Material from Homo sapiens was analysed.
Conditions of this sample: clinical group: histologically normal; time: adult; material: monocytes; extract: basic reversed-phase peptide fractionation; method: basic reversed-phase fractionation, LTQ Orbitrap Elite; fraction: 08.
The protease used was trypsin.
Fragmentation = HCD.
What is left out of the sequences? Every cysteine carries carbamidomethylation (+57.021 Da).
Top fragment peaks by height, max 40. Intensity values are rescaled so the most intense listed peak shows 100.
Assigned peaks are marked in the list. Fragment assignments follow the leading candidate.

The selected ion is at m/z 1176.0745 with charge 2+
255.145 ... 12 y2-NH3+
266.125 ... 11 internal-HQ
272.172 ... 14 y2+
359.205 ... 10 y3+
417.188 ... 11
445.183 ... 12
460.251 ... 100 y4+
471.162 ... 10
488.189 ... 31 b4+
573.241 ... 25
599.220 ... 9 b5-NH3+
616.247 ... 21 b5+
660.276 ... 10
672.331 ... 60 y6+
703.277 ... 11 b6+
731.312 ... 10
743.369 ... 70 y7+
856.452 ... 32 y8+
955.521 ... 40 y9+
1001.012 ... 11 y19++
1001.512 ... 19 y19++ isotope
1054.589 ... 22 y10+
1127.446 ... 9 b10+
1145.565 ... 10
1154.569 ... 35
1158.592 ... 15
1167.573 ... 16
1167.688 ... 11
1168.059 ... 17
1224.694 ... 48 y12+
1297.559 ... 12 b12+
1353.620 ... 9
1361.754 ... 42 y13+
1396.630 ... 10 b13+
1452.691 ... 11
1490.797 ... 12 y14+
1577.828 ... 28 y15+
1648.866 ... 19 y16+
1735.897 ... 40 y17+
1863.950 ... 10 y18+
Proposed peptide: [+43.0058]-SGYHQSASEHGLVVIAPDTSPR, 99%
Monoisotopic mass: 2350.1302 Da | Precursor error: +1.8 ppm | Explained intensity: 78% | From protein: S-formylglutathione hydrolase (ESD, P10768) | Protein positions: 65-86 | Organism: Homo sapiens | Neutral mass: 2350.134 Da | Order not shown by the fragments: S1-Y3, G11-L12, P17-D18, P21-R22